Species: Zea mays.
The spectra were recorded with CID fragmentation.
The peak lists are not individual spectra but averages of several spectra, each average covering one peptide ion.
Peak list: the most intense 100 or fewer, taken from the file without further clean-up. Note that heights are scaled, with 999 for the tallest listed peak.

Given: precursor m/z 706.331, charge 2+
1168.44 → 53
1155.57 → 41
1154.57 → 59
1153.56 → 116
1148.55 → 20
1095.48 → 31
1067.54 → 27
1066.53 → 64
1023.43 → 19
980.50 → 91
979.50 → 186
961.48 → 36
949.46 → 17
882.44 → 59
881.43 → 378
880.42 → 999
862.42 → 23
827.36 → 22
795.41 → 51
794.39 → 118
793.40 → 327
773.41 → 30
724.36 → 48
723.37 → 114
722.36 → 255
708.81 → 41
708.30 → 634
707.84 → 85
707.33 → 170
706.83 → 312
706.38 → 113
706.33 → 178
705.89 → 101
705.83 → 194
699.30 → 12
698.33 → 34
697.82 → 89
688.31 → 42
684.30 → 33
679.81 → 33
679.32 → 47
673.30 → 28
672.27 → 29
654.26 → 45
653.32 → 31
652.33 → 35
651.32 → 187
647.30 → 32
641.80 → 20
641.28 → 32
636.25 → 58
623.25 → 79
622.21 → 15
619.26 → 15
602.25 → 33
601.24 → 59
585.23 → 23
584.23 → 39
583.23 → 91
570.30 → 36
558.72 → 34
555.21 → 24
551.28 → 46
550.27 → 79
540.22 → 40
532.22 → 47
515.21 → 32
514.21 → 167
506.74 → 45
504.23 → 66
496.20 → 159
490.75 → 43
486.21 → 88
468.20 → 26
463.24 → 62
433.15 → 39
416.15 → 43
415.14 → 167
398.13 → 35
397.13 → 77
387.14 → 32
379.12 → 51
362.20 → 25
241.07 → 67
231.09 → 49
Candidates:
1. EESSVSAATSTSAGK	99%
Modifications: none
Chemical formula: C55H94N16O27
Calculated monoisotopic mass: 1410.6474 Da
Explained intensity: 58%
Peaks accounted for: 880.42 [y10+] | 881.43 [y10+ 13C] | 793.40 [y9+] | 722.36 [y8+] | 651.32 [y7+] | 979.50 [y11+] | 706.33 [p++] | 415.14 [b4-H2O+] | 514.21 [b5-H2O+] | 794.39 [y9+ 13C] | 1153.56 [y13+] | 723.37 [y8+ 13C] | 980.50 [y11+ 13C] | 697.82 [p-NH3++] | 550.27 [y6+] | 241.07 [b2-H2O+] | 504.23 [a5+] | 1066.53 [y12+] | 463.24 [y5+] | 882.44 [y10+ 13C2] | 1154.57 [y13+ 13C] | 601.24 [b6-H2O+] | 231.09 [a2+] | 724.36 [y8+ 13C2] | 532.22 [b5+] | 551.28 [y6+ 13C] | 416.15 [b4-H2O+ 13C] | 1155.57 [y13+ 13C2] | 433.15 [b4+] | 961.48 [y11-H2O+] | 652.33 [y7+ 13C] | 698.33 [p-NH3++ 13C] | 602.25 [b6-H2O+ 13C] | 515.21 [b5-H2O+ 13C] | 672.27 [b7-H2O+] | 1067.54 [y12+ 13C] | 362.20 [y4+] | 862.42 [y10-H2O+] | 641.80 [y14++] | 619.26 [b6+]